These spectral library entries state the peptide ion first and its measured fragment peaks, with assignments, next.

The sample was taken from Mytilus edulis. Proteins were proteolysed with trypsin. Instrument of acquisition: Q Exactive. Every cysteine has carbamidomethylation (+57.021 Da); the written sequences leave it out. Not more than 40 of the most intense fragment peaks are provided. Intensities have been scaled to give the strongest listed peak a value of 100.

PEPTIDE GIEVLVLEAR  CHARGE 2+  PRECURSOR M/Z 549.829
84.045 10 imm. E-H2O
84.081 5
86.097 56 imm. L/I
102.055 16 imm. E
110.071 17
120.081 20
129.102 7
136.075 8
143.117 100 a(2)
157.097 5
158.092 7 y(1)-NH3
169.133 8
171.112 57 b(2)
175.118 31 y(1)
183.113 8
185.164 12 VL-CO internal
197.128 9
201.123 16
213.159 12 VL internal
225.042 6
229.114 7
239.094 12
246.155 36 y(2)
300.155 38 b(3)
316.199 7
342.202 8 IEV internal
375.196 15 y(3)
399.221 10 b(4)
432.170 8
435.271 16
488.282 39 y(4)
534.338 11
587.350 59 y(5)
631.390 25
660.278 18
700.433 78 y(6)
718.424 15
799.502 41 y(7)
828.364 12
928.546 36 y(8)
Certainty: 0.99

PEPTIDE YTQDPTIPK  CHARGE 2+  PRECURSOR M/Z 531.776
74.060 6 imm. T
84.044 15 imm. Q-NH3
84.081 11 imm. K-NH3
86.096 13 imm. L/I
91.054 7
101.071 13 imm. Q
119.049 4
119.081 4
129.102 17 y(1)-H2O
136.075 100 imm. Y
147.112 11 y(1)
175.118 11
181.096 11 PT-H2O internal
192.101 46
199.107 4 PT internal
202.085 7
226.153 12 y(2)-H2O
229.117 7
230.112 8 TQ internal
237.122 35 a(2)
244.091 9 QD internal
244.164 79 y(2)
265.117 8 b(2)
286.149 8
294.179 8
296.123 8 DPT-H2O internal
312.187 6
314.134 4 DPT internal
345.138 8 TQD internal
407.154 7
409.204 6
416.259 22
424.182 6
537.264 7
555.274 4
555.348 30 y(5)
670.372 9 y(6)
781.405 7 y(7)-NH3
798.429 11 y(7)
899.475 7 y(8)
Certainty: 0.99

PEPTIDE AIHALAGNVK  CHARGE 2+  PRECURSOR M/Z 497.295
70.065 26
72.081 49 imm. V
74.060 25
84.045 21
84.081 85 imm. K-NH3
86.096 55 imm. L/I
87.055 9 imm. N
101.071 6
104.053 7
110.071 100 imm. H
119.081 6
129.102 60 y(1)-H2O
130.086 29 y(1)-NH3
136.075 37
147.112 39 y(1)
157.133 19 a(2)
173.128 31
175.118 7
181.109 5 HA-CO internal
201.123 8
209.103 29 HA internal
230.113 7
240.097 5
246.180 6 y(2)
299.134 5
304.176 16 b(3)-H2O
322.186 34 b(3)
391.195 5
393.222 14 b(4)
397.745 5
405.234 37 y(8)²⁺
417.246 15 y(4)
506.306 6 b(5)
564.290 7
601.363 20 y(6)
635.319 6
666.248 15
672.402 44 y(7)
678.265 8
763.374 17
Certainty: 0.99

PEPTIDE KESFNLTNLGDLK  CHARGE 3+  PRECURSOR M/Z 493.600
120.080 63 imm. F
129.102 87 y(1)-H2O
130.086 29 y(1)-NH3
136.075 8
147.112 52 y(1)
175.119 8
183.112 14
200.139 26 NL-CO internal
207.112 16 SF-CO internal
216.097 16 TN internal
228.134 20 NL internal
232.628 8
235.106 9 SF internal
240.133 20 b(2)-H2O
242.186 13 y(2)-H2O
258.143 18 b(2)
260.196 100 y(2)
262.118 8 FN internal
286.139 29 LGD internal
329.185 7
345.175 13 b(3)
349.150 9 SFN internal
375.225 12 y(3)
383.153 9
400.181 21 NLGD internal
432.244 60 y(4)
474.236 8 b(4)-H2O
545.329 48 y(5)
561.265 9
571.247 18
589.260 75 b(5)-NH3
606.286 51 b(5)
642.344 35 y(6)-NH3
659.370 79 y(6)
691.371 11 a(6)
702.349 13 b(6)-NH3
719.368 26 b(6)
743.394 11 y(7)-NH3
760.414 44 y(7)
934.465 8 b(8)
Certainty: 0.99

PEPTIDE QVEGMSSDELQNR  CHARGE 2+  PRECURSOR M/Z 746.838
110.071 12
129.102 34
133.043 21
136.075 25
147.113 23
159.091 11
173.128 48
175.118 44 y(1)
182.128 34
183.113 53
187.071 30 EG internal
200.138 56 a(2)
201.123 29 VE-CO internal
210.123 9 b(2)-H2O
211.107 21 b(2)-NH3
229.117 9 VE internal
232.111 13
260.197 23
272.170 79
298.140 25
389.146 91
397.165 18 b(4)-NH3
397.214 46
417.222 9 y(3)
457.253 21
488.218 50
519.298 24
530.304 12 y(4)
632.382 12
659.347 42 y(5)
737.832 29 prec-H2O²⁺
774.378 24 y(6)
802.412 10
861.407 33 y(7)
916.408 13
948.432 100 y(8)
1015.520 10
1079.475 11 y(9)
1136.492 53 y(10)
1265.541 76 y(11)
Certainty: 0.99